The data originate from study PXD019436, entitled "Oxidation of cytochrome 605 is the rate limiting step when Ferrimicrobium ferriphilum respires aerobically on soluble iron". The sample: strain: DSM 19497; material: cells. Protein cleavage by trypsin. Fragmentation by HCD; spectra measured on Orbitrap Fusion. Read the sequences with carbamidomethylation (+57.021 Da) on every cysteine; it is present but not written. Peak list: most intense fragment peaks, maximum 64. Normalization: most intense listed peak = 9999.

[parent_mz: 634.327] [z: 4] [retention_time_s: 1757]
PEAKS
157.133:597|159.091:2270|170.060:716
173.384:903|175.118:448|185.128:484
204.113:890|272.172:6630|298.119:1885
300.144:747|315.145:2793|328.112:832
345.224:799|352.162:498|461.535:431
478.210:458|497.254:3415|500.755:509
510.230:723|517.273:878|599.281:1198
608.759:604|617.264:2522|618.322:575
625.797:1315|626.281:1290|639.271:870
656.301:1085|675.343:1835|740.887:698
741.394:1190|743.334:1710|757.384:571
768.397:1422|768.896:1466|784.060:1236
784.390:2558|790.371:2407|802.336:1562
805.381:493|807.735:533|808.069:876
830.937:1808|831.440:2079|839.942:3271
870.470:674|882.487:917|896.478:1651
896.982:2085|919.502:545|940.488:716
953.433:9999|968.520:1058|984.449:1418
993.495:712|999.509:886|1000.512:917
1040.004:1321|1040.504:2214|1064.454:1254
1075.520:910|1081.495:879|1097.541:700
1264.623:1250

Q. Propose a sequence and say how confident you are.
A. LATARDELEPLRDPTISGPDDPR, probability 0.99

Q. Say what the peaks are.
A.
- a2, 157.133
- y1, 175.118
- b2, 185.128
- y2, 272.172
- y5++, 300.144
- internal-PDD, 328.112
- y5, 599.281
- y6-NH3, 639.271
- y6, 656.301
- b13++, 740.887
- b13++ isotope, 741.394
- y7, 743.334
- b7, 757.384
- y14++, 768.397
- y14++ isotope, 768.896
- y21+++, 784.060
- y21+++ isotope, 784.390
- y22+++, 807.735
- y22+++ isotope, 808.069
- b15-H2O++, 830.937
- b15-NH3++, 831.440
- b15++, 839.942
- b8, 870.470
- b16++, 896.478
- b16++ isotope, 896.982
- b18++, 968.520
- b9, 999.509
- b9 isotope, 1000.512
Probable second peptide in the scan: WQYDGTGDLGR [z=2] - b2 315.145, y3 345.224, b3 478.210, y5 517.273, y6 618.322, y7 675.343, y8 790.371, y9 953.433, y10 1081.495